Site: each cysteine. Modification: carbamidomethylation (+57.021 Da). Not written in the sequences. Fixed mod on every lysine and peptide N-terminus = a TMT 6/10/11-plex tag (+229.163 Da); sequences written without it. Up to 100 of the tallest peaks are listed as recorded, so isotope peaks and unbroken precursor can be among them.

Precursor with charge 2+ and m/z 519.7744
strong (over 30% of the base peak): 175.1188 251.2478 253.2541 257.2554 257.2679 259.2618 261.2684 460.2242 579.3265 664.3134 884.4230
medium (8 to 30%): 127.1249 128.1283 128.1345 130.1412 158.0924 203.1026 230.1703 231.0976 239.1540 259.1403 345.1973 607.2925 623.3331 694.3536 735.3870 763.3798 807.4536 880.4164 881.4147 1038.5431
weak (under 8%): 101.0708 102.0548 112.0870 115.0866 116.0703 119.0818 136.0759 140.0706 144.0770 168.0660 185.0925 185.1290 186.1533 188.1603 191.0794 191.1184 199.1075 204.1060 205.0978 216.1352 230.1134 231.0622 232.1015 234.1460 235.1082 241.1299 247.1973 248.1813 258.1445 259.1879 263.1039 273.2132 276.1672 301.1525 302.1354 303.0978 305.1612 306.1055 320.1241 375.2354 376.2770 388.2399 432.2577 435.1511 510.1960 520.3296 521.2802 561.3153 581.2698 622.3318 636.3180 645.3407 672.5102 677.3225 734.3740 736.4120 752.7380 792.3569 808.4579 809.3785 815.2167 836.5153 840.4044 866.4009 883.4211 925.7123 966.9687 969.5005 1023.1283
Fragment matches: y1 (175.12), y2 (276.17), y3 (375.24), y4 (432.26), y5 (579.33), y6 (694.35), b1 (345.20), b2 (460.22), b3 (607.29), b4 (664.31), b5 (763.38), y1-NH3 (158.09), y2-NH3 (259.14), y5-H2O (561.32), y6-NH3 (677.32), a4 (636.32), a5 (735.39), p (1038.54), internal GVT (258.14), internal DFG (320.12), imm(R-NH3) (112.09), whole tag (230.17), reporter ion (127.12), reporter ion (128.13), reporter ion (128.13), reporter ion (130.14)
Call: DDFGVTR (confidence 0.99)
Molecular formula: C42[13C]4H72N11[15N]O15; Monoisotopic mass: 1037.5345 Da; Matched intensity: 45%; Cleavages seen: 6 of 6; Observed mass: 1037.534 Da; Stretches of unproven order: none

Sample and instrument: This sample is of Mytilus galloprovincialis origin. Conditions of this sample: material: oocytes; multiplexed conditions: seawater control, DMSO 1.5 M, ethylene glycol 1.5 M, each cryoprotectant with flash freezing or monitored slow freezing; fraction: 2. Proteins were subjected to digestion with trypsin. Note that the instrument was LTQ Orbitrap Elite.